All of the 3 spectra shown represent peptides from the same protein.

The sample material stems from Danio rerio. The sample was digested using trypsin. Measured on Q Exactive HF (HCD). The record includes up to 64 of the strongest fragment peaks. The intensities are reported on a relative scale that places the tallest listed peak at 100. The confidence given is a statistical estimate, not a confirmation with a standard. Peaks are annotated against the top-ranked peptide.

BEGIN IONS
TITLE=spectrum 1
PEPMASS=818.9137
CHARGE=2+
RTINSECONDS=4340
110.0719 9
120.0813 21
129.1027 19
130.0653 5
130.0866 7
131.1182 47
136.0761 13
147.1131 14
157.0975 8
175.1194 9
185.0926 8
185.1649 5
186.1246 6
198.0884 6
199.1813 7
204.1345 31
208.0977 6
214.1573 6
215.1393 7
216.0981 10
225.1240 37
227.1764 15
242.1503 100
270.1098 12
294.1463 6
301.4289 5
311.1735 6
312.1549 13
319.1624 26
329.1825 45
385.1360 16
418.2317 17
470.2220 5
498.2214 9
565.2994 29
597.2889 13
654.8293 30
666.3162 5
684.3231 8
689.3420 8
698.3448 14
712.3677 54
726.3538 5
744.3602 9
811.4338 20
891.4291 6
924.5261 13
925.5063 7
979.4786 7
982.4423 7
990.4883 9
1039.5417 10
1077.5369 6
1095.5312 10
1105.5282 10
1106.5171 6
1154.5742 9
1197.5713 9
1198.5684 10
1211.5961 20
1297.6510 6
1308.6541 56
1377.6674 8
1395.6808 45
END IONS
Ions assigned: 147.1131 -> y1 +K, 204.1345 -> y2 +G, 319.1624 -> y3 +N(+0.98), 418.2317 -> y4 +V, 565.2994 -> y5 +F, 712.3677 -> y6 +F, 811.4338 -> y7 +V, 924.5261 -> y8 +L, 1039.5417 -> y9 +D, 1154.5742 -> y10 +D, 1211.5961 -> y11 +G, 1308.6541 -> y12 +P, 654.8293 -> y12++, 1395.6808 -> y13 +S, 698.3448 -> y13++, 242.1503 -> b2 +LQ, 329.1825 -> b3 +S, 129.1027 -> y1-H2O, 130.0866 -> y1-NH3, 186.1246 -> y2-H2O, 1377.6674 -> y13-H2O, 689.3420 -> y13-H2O++, 225.1240 -> b2-NH3, 311.1735 -> b3-H2O, 312.1549 -> b3-NH3, 214.1573 -> a2, 157.0975 -> internal SP-CO, 185.0926 -> internal SP, 198.0884 -> internal QS-H2O, 216.0981 -> internal QS, 270.1098 -> internal PGD, 385.1360 -> internal PGDD, 498.2214 -> internal PGDDL, 597.2889 -> internal PGDDLV, 120.0813 -> immonium F
Proposed sequence: LQSPGDDLVFFVN(+0.98)GK - 99%

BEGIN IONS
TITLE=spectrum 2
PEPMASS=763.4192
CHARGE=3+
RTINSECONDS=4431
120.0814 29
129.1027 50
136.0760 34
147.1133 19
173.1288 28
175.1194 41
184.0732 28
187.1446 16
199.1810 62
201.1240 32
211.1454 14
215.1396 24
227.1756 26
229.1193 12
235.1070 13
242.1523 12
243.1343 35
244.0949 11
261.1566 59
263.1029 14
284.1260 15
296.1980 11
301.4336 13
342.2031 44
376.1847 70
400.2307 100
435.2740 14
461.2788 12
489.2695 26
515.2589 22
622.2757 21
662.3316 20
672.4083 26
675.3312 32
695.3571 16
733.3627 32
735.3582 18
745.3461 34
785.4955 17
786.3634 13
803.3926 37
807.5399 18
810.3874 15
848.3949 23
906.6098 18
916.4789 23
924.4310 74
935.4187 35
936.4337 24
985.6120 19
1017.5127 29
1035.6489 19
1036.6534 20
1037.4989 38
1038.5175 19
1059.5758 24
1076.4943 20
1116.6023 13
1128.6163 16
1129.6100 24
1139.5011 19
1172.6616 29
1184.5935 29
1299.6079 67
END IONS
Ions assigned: 147.1133 -> y1 +K, 261.1566 -> y2 +N, 376.1847 -> y3 +N(+0.98), 489.2695 -> y4 +I, 675.3312 -> y6 +DA, 803.3926 -> y7 +Q, 916.4789 -> y8 +I, 1116.6023 -> y10 +VT, 201.1240 -> b2 +IS, 622.2757 -> b5 +YEE, 735.3582 -> b6 +L, 1059.5758 -> b9 +KPV, 1172.6616 -> b10 +I, 129.1027 -> y1-H2O, 786.3634 -> y7-NH3, 173.1288 -> a2, 136.0760 -> immonium Y
Proposed sequence: ISYEELKPVIVTIQDAIN(+0.98)NK - 95%

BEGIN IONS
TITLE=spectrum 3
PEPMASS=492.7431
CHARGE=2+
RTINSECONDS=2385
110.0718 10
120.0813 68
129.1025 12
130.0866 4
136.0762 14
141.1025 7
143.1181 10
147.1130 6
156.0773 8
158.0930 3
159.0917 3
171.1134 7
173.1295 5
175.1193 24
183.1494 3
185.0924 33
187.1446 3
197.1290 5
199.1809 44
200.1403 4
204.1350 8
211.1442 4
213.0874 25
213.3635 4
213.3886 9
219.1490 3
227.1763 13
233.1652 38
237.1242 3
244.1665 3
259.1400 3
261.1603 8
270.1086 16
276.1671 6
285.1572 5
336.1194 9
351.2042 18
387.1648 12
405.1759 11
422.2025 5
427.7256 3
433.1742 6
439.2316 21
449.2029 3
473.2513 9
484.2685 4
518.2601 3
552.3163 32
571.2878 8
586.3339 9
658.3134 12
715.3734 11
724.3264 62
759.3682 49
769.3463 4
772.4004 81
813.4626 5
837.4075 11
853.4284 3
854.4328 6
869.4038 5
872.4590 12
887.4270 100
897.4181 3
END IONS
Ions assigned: 175.1193 -> y1 +R, 276.1671 -> y2 +T, 439.2316 -> y3 +Y, 552.3163 -> y4 +L, 715.3734 -> y5 +Y, 772.4004 -> y6 +G, 887.4270 -> y7 +D, 213.0874 -> b2 +PD, 270.1086 -> b3 +G, 433.1742 -> b4 +Y, 158.0930 -> y1-NH3, 259.1400 -> y2-NH3, 422.2025 -> y3-NH3, 185.0924 -> a2, 405.1759 -> a4, 336.1194 -> internal DGY, 449.2029 -> internal DGYL, 136.0762 -> immonium Y
Proposed sequence: PDGYLYTR - 99%

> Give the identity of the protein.
Xanthine dehydrogenase/oxidase (xdh, E7F022).

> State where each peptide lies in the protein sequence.
LQSPGDDLVFFVNGK (12-26), ISYEELKPVIVTIQDAINNK (708-727), PDGYLYTR (1237-1244).

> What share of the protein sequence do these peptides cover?
The peptides include 43 of the 1351 residues of the protein (3%).